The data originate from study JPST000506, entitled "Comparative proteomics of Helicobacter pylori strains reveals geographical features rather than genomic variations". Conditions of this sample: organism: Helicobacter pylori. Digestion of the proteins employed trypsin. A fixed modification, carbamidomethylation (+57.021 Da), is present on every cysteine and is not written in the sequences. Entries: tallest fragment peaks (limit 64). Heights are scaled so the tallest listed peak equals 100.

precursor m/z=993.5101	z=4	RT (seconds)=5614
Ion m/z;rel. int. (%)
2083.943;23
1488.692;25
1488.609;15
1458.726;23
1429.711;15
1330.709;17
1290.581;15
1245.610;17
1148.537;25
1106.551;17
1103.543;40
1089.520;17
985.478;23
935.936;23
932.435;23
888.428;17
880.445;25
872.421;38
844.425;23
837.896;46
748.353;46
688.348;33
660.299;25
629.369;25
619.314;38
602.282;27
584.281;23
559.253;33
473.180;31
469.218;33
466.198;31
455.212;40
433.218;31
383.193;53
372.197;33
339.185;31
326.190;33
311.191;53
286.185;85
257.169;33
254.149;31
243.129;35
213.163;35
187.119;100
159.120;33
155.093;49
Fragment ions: [(748.35, "y6"), (1103.54, "y9"), (619.31, "y5"), (372.20, "y3-NH3"), (602.28, "y5-NH3"), (844.43, "y7-NH3"), (1458.73, "y13"), (1330.71, "y12")]
Possible peptides:
* SVVLPGVEGEFGVLYGHSNMITLLQAGVIEIETENQK: low
Measured neutral mass: 3970.011 Da